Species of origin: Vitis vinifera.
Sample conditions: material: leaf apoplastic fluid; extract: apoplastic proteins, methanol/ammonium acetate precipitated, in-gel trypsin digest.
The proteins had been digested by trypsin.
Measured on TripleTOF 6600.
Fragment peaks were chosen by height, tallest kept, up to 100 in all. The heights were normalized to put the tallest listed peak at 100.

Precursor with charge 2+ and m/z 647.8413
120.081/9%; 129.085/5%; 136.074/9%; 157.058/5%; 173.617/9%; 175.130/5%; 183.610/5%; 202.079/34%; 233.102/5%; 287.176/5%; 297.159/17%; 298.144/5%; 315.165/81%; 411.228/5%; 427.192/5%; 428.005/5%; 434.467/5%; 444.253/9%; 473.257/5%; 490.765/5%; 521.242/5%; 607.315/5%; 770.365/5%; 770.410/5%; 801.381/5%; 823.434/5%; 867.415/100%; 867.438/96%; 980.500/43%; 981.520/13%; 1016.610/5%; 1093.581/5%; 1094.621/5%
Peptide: NSILPYYPATR
Conf.: high
Chemical formula: C60H91N15O17
Theoretical neutral mass: 1293.6717 Da
Intensity explained: 65%
Bond coverage: 6 of 10
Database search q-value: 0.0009
Neutral mass: 1293.668 Da
Assignments:
867.438  y7
315.165  b3
980.500  y8
202.079  b2
297.159  b3-H2O
981.520  y8 isotope
136.074  immonium Y
444.253  y4
287.176  a3
298.144  b3-NH3
411.228  b4-NH3
490.765  y8++
521.242  internal-PYYP
607.315  y5
770.365  y6
1093.581  y9